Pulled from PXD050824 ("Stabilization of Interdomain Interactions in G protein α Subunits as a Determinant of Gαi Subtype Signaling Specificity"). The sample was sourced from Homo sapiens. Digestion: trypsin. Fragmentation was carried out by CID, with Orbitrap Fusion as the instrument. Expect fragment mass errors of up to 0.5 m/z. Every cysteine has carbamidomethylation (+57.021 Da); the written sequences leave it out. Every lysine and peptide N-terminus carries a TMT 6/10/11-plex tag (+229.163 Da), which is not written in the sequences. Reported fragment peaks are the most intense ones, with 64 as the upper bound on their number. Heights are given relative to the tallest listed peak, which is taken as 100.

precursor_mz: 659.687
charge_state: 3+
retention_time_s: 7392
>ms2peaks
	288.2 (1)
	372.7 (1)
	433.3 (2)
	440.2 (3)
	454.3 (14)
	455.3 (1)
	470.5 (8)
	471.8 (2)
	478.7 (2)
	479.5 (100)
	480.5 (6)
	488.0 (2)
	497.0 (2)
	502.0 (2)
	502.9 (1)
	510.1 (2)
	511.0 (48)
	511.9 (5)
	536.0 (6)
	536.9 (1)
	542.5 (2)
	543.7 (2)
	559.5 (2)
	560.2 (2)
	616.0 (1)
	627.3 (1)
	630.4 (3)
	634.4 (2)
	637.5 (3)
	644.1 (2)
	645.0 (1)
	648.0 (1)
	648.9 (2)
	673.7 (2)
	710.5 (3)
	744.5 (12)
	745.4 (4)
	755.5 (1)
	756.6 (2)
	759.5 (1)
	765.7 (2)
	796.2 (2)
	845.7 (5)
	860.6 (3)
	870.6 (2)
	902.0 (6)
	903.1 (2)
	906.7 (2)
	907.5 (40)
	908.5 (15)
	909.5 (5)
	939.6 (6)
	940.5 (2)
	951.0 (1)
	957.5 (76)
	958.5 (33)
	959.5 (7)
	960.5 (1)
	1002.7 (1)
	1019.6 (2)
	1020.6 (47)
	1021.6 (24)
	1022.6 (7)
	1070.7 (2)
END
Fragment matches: 630.4 y5 | 860.6 y7 +TQ(+0.98) | 957.5 y8 +P | 479.5 y8²⁺ | 1070.7 y9 +I | 536.0 y9²⁺ | 744.5 b5 | 907.5 b6 +Y | 454.3 b6²⁺ | 1020.6 b7 +I | 511.0 b7²⁺ | 559.5 b8²⁺ +P | 845.7 b13²⁺ | 902.0 b14²⁺ +L | 502.0 b7-H2O²⁺ | 745.4 b5 iso1 | 908.5 b6 iso1 | 958.5 y8 iso1 | 1021.6 b7 iso1
Proposed sequence: IAQSDYIPTQ(+0.98)QDVLR [0.60] / IAQSDYIPTQQ(+0.98)DVLR [0.35]
Source protein: Guanine nucleotide-binding protein G(i) subunit alpha-2 (GNAI2, P04899) | Species: Homo sapiens | Precursor neutral mass: 1976.039 Da